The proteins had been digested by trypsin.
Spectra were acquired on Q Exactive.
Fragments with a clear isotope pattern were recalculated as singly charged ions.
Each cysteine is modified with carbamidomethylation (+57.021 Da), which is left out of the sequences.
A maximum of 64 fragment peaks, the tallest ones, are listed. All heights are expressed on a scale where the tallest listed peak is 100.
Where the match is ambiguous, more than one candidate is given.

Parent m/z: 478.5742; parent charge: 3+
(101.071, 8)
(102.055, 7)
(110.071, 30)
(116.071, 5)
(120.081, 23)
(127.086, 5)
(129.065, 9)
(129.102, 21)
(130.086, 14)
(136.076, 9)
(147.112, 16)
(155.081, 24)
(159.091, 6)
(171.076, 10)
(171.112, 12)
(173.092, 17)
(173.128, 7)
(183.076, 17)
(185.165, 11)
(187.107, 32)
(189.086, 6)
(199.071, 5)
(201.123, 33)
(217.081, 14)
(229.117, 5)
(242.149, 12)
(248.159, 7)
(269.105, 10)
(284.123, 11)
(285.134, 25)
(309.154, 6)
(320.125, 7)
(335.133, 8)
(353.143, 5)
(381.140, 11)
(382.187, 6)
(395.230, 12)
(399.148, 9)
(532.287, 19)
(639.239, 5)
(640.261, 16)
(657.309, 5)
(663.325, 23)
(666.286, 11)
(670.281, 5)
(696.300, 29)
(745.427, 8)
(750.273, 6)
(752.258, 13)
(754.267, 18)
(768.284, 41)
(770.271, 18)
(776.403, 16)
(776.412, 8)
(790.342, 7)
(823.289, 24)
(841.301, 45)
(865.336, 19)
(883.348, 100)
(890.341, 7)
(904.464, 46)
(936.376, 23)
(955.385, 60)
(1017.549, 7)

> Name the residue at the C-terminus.
Lysine, i.e. K.

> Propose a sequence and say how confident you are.
EATDLGALMHFTK 99%

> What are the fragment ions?
y_1 (147.11) | y_2 (248.16) | y_3 (395.23) | y_4 (532.29) | y_5 (663.33) | y_6 (776.41) | y_8 (904.46) | y_9 (1017.55) | y_1-H2O (129.10) | y_1-NH3 (130.09) | y_2-NH3 2+ (116.07) | b_2-H2O (183.08) | b_3-H2O (284.12) | b_4-H2O (399.15) | a_1 (102.06) | a_2 (173.09) | int. LGA (242.15) | int. LMH (382.19) | H immonium (110.07) | F immonium (120.08)